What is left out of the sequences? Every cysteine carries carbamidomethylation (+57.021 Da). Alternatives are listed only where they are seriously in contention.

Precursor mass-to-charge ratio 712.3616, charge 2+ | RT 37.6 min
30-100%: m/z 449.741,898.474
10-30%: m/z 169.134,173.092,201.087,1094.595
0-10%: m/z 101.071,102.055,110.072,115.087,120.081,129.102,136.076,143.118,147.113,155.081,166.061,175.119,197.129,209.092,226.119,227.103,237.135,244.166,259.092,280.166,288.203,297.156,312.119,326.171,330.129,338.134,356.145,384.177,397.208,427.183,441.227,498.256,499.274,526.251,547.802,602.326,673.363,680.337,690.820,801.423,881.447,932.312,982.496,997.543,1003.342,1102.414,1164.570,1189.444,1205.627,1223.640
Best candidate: AEEPVPQAGQELR
Match probability: 99%
Lower-ranked matches: n/a
Chemical formula: C60H98N18O22 | Calculated monoisotopic mass: 1422.7103 Da | Precursor error: -1.2 ppm | Taxon: Homo sapiens | Neutral mass: 1422.709 Da | Order not fixed by the main ion series: A1-E2, G9-E11
Assigned peaks: 175.12 = y1; 288.20 = y2; 602.33 = y5; 673.36 = y6; 801.42 = y7; 898.47 = y8; 449.74 = y8 2+; 997.54 = y9; 499.27 = y9 2+; 1094.60 = y10; 547.80 = y10 2+; 1223.64 = y11; 201.09 = b2; 330.13 = b3; 427.18 = b4; 526.25 = b5; 881.45 = y8-NH3; 441.23 = y8-NH3 2+; 1205.63 = y11-H2O; 312.12 = b3-H2O; 173.09 = a2; 498.26 = a5; 169.13 = internal PV-CO; 197.13 = internal PV; 209.09 = internal EP-H2O; 226.12 = internal PQ; 227.10 = internal EP; 259.09 = internal EE; 297.16 = internal PQA; 326.17 = internal EPV; 338.13 = internal EEP-H2O; 356.15 = internal EEP; 101.07 = Imm-Q; 102.06 = Imm-E

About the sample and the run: The specimen is from Homo sapiens. Acquired with HCD fragmentation.